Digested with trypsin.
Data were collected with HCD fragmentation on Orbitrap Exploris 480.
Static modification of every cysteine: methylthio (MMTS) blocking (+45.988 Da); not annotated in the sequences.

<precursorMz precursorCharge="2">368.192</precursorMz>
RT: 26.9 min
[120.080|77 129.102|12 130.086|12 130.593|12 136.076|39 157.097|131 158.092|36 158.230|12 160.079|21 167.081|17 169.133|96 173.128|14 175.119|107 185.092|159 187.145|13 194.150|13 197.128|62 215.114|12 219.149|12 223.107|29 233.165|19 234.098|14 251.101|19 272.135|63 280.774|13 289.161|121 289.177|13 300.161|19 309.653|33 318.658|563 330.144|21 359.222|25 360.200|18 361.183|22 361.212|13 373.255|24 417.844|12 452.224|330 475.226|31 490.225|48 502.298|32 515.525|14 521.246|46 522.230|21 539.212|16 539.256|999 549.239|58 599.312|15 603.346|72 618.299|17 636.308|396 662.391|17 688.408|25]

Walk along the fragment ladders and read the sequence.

The neutral mass is 734.369 Da for the 2+ precursor at m/z 368.192.

Take water plus a proton (19.018) as the start and read the y series from the C-terminus:
y1 175.119: +156.101 = R
y(n) 289.161: +114.042 = possibly N, or G + G
y(n) 452.224: +163.063 = Y
y(n) 539.256: +87.032 = S
y(n) 636.308: +97.052 = P
Interval from the last y ion to the full peptide (MH+): 99.07 = V

These steps get as far as VPSY<gap 114.042>R, leaving the gaps open.

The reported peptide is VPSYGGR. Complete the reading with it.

Gap 114.042 -> GG (114.043)
Calculated mass 734.371 Da; observed 734.369 Da.

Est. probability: 0.99
Labelled peaks: 539.256 [y5] | 318.658 [y6++] | 636.308 [y6] | 452.224 [y4] | 185.092 [int(PS)] | 157.097 [int(PS-CO)] | 289.161 [y3] | 175.119 [y1] | 169.133 [a2] | 272.135 [y3-NH3] | 197.128 [b2] | 521.246 [y5-H2O] | 136.076 [Imm-Y] | 158.092 [y1-NH3] | 309.653 [y6-H2O++] | 223.107 [int(SY-CO)] | 522.230 [y5-NH3] | 251.101 [int(SY)] | 167.081 [int(PS-H2O)] | 618.299 [y6-H2O] | 215.114 [y2-NH3]